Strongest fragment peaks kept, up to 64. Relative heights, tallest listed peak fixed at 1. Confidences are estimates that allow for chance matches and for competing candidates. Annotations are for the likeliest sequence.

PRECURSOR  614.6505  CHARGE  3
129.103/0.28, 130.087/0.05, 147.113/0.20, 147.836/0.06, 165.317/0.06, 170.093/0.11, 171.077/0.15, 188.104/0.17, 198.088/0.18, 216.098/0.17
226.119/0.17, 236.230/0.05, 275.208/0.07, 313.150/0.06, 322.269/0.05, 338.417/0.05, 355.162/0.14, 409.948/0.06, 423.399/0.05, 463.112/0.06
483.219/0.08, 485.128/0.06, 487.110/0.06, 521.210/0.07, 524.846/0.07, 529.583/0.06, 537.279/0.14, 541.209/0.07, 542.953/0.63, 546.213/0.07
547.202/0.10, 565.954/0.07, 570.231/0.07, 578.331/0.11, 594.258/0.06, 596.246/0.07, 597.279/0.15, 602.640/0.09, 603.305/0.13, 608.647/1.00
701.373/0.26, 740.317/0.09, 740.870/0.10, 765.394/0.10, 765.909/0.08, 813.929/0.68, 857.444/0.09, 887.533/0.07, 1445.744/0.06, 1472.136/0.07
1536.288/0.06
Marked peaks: 129.103 is y1-18; 130.087 is y1-17; 147.113 is y1; 188.104 is a2; 198.088 is b2-18; 216.098 is b2; 226.119 is int(PQ); 275.208 is y2; 313.150 is b3; 355.162 is int(PQE); 483.219 is int(PQEQ); 542.953 is y13^3; 597.279 is b10-18^2; 608.647 is precursor-18^3; 701.373 is y11^2; 740.317 is int(PQEQEQ); 765.394 is y12^2; 813.929 is y13^2; 857.444 is y14^2; 887.533 is y7
Peptide call: QSPQEQEQKQENLKK
Match probability: 99%
Formula: C76H128N24O29
Monoisotopic mass: 1840.9279 Da
Matched intensity: 66%
Bond coverage: 7 of 14
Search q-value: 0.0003
Species: Saccharomyces cerevisiae
Precursor neutral mass: 1840.930 Da

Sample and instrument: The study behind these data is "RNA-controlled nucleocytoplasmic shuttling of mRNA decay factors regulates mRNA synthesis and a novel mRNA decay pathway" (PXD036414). Sample source (organism): Saccharomyces cerevisiae. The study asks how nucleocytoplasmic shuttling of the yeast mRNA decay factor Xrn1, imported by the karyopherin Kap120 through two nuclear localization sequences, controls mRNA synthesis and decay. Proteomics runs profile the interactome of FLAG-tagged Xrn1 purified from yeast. Recorded for this sample: treatment: anti-FLAG pull-down (bait Xrn1-FLAG); extract: SDS-PAGE in-gel tryptic digest. Protein cleavage by trypsin. Peptides were fragmented with HCD and the spectra were recorded on Q Exactive.